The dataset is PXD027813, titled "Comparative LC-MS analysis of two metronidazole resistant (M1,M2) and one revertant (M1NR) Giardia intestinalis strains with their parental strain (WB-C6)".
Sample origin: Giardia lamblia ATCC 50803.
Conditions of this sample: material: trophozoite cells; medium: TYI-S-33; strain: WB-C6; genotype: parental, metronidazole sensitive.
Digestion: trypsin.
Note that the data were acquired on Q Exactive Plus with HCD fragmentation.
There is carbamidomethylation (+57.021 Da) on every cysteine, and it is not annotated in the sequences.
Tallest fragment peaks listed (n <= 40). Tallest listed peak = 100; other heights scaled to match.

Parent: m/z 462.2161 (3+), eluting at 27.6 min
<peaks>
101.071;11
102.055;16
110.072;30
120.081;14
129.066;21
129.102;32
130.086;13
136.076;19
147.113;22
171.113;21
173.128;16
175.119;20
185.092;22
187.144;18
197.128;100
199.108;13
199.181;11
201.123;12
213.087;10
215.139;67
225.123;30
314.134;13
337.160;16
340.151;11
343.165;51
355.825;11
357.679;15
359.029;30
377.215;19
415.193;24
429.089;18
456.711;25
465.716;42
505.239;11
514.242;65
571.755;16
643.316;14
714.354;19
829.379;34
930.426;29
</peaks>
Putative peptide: EIDPTDAEHTTR
Estimated probability: 99%
Chemical formula: C56H89N17O24; Calculated mass: 1383.6266 Da; Explained intensity: 63%; Cleavages seen: 8 of 11; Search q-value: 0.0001; Species: Giardia intestinalis; Precursor neutral mass: 1383.626 Da
Peak labels:
y(1)	175.119
y(3)	377.215
y(5)	643.316
y(6)	714.354
y(6)++	357.679
y(7)	829.379
y(7)++	415.193
y(8)	930.426
y(8)++	465.716
y(9)++	514.242
y(9)+++	343.165
y(10)++	571.755
y(8)-H2O++	456.711
y(9)-H2O++	505.239
b(2)-H2O	225.123
b(3)-H2O	340.151
a(1)	102.055
a(2)	215.139
int(PT-CO)	171.113
int(DP-CO)	185.092
int(PT)	199.108
int(DP)	213.087
int(DPT)	314.134
H immonium	110.072